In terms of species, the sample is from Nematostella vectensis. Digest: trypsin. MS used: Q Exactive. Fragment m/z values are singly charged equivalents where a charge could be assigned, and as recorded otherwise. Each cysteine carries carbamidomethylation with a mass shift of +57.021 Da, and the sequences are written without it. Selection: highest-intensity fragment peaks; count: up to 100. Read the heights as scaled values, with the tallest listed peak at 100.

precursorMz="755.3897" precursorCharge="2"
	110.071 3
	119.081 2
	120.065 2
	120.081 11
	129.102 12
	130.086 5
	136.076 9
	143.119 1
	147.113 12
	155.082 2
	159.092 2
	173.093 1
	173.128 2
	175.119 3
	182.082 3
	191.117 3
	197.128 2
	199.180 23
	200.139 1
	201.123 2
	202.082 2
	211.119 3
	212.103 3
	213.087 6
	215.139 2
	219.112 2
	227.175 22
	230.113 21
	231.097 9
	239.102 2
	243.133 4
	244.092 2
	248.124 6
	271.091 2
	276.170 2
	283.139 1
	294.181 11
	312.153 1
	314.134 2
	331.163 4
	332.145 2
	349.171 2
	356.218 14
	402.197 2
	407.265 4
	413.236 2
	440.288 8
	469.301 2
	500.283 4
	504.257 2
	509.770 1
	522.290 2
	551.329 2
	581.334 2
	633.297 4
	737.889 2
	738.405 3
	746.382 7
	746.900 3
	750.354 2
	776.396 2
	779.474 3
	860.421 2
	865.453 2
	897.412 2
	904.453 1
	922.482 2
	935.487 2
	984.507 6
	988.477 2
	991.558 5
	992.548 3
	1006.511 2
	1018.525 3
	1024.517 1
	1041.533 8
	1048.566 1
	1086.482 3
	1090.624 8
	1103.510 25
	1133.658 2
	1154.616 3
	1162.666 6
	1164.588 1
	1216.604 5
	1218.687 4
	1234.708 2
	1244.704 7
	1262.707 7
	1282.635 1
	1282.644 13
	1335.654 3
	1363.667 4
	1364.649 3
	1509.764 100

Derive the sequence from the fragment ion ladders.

With m/z 755.3897 and charge 2+, the precursor has a neutral mass of 1508.765 Da.

Start at 19.018 (water plus a proton) and follow the y series from the C-terminus:
y1 147.113: +128.095 = K
y2 294.181: +147.068 = F
y3 407.265: +113.084 = L/I
y4 522.290: +115.025 = D
y? 1006.511: +484.221 = a gap, left open
y? 1282.635: +276.124 = a gap that fits E + F (order open)
What is left from the last y ion to MH+: 227.14 = a gap that fits A + R, or L/I + N, or Q + V (order open)

b ions: N-terminus first, starting mass one proton (1.007):
b? 504.257: +503.250 = a gap, left open
b? 633.297: +129.040 = E
b? 746.382: +113.085 = L/I
b? 860.421: +114.039 = N
b? 988.477: +128.056 = Q
b? 1103.510: +115.033 = D
b? 1216.604: +113.094 = L/I
b? 1363.667: +147.063 = F
Step from the final b ion to the whole peptide (MH+ - H2O): 128.09 = K

Sequence with mass gaps: [227.14][276.124]ELNQDLFK. Read L as L or I.

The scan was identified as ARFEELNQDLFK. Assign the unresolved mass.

227.14 Da is AR, whose residues add up to 227.138.
276.124 Da is FE, whose residues add up to 276.111.
Total: 1508.762 Da calculated, 1508.765 Da from the precursor.

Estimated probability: 0.99
Fragment assignments: 147.113 -> y1+ | 294.181 -> y2+ | 407.265 -> y3+ | 522.290 -> y4+ | 1006.511 -> y8+ | 1282.635 -> y10+ | 504.257 -> b4+ | 633.297 -> b5+ | 746.382 -> b6+ | 860.421 -> b7+ | 988.477 -> b8+ | 1103.510 -> b9+ | 1216.604 -> b10+ | 1363.667 -> b11+ | 129.102 -> y1-H2O+ | 130.086 -> y1-NH3+ | 276.170 -> y2-H2O+ | 211.119 -> b2-NH3+ | 1086.482 -> b9-NH3+ | 1509.764 -> p+ | 120.081 -> F immonium